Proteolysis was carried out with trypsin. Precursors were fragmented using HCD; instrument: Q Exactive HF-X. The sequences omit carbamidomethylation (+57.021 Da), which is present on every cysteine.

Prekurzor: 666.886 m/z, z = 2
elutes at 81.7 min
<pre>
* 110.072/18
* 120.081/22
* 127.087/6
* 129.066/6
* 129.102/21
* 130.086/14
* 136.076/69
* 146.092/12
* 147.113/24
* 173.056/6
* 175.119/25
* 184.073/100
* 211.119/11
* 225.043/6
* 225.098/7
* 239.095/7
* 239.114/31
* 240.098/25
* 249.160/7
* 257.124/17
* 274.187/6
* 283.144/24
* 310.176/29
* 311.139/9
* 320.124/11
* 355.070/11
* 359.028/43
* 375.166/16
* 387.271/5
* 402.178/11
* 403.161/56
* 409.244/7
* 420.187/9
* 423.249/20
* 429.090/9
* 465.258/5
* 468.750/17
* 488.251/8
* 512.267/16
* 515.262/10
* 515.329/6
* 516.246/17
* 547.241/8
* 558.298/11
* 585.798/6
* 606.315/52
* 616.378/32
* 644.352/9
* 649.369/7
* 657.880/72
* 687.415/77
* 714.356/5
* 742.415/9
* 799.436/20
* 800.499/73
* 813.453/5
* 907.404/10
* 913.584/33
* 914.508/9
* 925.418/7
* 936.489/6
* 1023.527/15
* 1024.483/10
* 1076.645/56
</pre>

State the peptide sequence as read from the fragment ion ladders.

The neutral mass is 1331.757 Da for the 2+ precursor at m/z 666.886.

y series, reading in from the C-terminus, initial value water plus a proton (19.018):
y1 175.119: +156.101 = R
y2 274.187: +99.068 = V
y3 387.271: +113.084 = L/I
y4 515.329: +128.058 = Q
y5 616.378: +101.049 = T
y6 687.415: +71.037 = A
y7 800.499: +113.084 = L/I
y8 913.584: +113.085 = L/I
y9 1076.645: +163.061 = Y
From the final y ion to the full peptide (MH+): 256.12 = maybe Q + Q

b series | from N-terminus | start H+ (1.007):
b2 257.124: +256.117 = maybe Q + Q
b3 420.187: +163.063 = Y

So far the sequence reads (256.117 Da)YLLATQLVR, with masses in place of the unread parts. L stands for leucine or isoleucine, which have the same mass.

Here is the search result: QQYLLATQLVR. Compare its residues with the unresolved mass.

The gap of 256.117 is QQ, calculated 256.117.
The peptide's calculated mass is 1331.756 Da.

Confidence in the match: 0.99
Peak annotations: y6 (687.415) | y7 (800.499) | precursor-H2O^2+ (657.880) | imm(Y) (136.076) | y9 (1076.645) | b3-NH3 (403.161) | y8 (913.584) | y5 (616.378) | b2-H2O (239.114) | y1 (175.119) | b2-NH3 (240.098) | b4-NH3 (516.246) | b2 (257.124) | b3-H2O (402.178) | b4-H2O (515.262) | b3 (420.187) | y2 (274.187) | y4 (515.329) | y3 (387.271)